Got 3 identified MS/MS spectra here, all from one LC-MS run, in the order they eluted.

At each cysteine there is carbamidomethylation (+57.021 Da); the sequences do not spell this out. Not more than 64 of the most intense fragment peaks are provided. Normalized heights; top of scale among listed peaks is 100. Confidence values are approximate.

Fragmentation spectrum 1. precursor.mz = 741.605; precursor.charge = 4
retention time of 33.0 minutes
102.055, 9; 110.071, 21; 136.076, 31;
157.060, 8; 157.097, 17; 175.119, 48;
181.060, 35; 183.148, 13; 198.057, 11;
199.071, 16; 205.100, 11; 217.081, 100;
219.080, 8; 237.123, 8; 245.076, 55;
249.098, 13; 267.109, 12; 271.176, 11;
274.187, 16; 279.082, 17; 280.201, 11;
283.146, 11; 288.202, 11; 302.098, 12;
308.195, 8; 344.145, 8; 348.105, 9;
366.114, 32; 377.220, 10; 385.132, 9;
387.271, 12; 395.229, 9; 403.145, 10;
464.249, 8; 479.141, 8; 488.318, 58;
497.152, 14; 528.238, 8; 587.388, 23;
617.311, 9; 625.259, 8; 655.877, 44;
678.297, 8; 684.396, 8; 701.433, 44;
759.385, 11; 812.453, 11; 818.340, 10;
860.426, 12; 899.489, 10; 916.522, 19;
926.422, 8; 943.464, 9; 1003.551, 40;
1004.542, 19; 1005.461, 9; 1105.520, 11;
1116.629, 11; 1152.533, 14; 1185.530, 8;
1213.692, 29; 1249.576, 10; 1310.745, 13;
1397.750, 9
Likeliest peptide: DEGTYTCALHHSGHSPPISSQNVTVLR - very high
Peak annotations:
ion	m/z
y1	175.119
y2	288.202
y3	387.271
y4	488.318
y5	587.388
y6	701.433
y8	916.522
y9	1003.551
y10	1116.629
y11	1213.692
y12	1310.745
y12^2	655.877
b2	245.076
b3	302.098
b4	403.145
y2-17	271.176
y6-17	684.396
y7-17	812.453
y8-17	899.489
b4-18	385.132
b15-18^2	818.340
a2	217.081
int. PPI	308.195
int. SPPI	395.229
Imm-E	102.055
Imm-H	110.071
Imm-Y	136.076

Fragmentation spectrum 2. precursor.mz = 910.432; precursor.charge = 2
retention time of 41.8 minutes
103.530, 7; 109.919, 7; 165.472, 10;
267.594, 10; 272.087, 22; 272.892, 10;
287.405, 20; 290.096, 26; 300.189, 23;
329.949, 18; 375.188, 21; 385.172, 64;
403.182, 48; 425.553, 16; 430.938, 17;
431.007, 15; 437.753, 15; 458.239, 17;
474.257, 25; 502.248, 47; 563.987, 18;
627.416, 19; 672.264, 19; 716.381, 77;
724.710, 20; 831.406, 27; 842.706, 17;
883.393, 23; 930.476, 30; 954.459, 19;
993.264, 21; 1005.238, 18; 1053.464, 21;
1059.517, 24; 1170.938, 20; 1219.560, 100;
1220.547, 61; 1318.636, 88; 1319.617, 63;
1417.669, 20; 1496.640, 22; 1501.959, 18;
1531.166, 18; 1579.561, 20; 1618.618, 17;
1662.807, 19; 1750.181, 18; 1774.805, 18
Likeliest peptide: SDSLVVCEVDPELTEK - very high
Peak annotations:
ion	m/z
y6	716.381
y7	831.406
y8	930.476
y9	1059.517
y10	1219.560
y11	1318.636
y12	1417.669
b3	290.096
b4	403.182
b5	502.248
b3-18	272.087
b4-18	385.172
a4	375.188
a5	474.257
int. SLV	300.189

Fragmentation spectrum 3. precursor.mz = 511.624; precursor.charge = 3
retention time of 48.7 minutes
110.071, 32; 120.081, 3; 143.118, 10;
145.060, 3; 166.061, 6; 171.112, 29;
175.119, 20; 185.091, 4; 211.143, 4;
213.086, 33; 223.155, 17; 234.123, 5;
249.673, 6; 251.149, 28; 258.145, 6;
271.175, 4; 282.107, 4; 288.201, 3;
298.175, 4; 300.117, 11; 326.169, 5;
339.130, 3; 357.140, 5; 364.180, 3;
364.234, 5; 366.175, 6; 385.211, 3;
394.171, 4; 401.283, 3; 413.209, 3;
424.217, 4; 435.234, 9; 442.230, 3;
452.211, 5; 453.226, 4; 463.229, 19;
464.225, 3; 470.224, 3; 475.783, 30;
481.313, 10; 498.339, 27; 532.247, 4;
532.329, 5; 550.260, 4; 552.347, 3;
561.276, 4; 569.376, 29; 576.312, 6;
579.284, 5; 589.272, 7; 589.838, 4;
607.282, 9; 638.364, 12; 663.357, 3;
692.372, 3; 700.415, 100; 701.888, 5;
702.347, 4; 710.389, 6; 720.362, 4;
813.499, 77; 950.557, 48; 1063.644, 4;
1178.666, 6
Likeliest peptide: LGSPDIHIMAPLIR - very high
Peak annotations:
ion	m/z
y1	175.119
y2	288.201
y3	401.283
y4	498.339
y4^2	249.673
y5	569.376
y6	700.415
y7	813.499
y8	950.557
y8^2	475.783
y9	1063.644
y9^2	532.329
y10	1178.666
y10^2	589.838
y11^2	638.364
y13^2	710.389
b2	171.112
b3	258.145
b5	470.224
b7	720.362
y2-17	271.175
y4-17	481.313
y5-17	552.347
b5-18	452.211
a2	143.118
a5	442.230
a7	692.372
int. GS	145.060
int. SP	185.091
int. PL	211.143
int. PD	213.086
int. IH-28	223.155
int. IH	251.149
int. SPD-18	282.107
int. SPD	300.117
int. PDI	326.169
int. GSPD	357.140
int. IHI	364.234
int. DIH	366.175
int. HIMA	453.226
int. PDIH	463.229
int. PDIHI	576.312
Imm-H	110.071

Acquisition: Sample conditions: run type: standard. The experiment used HCD for fragmentation. Sample: chemically synthesised peptides.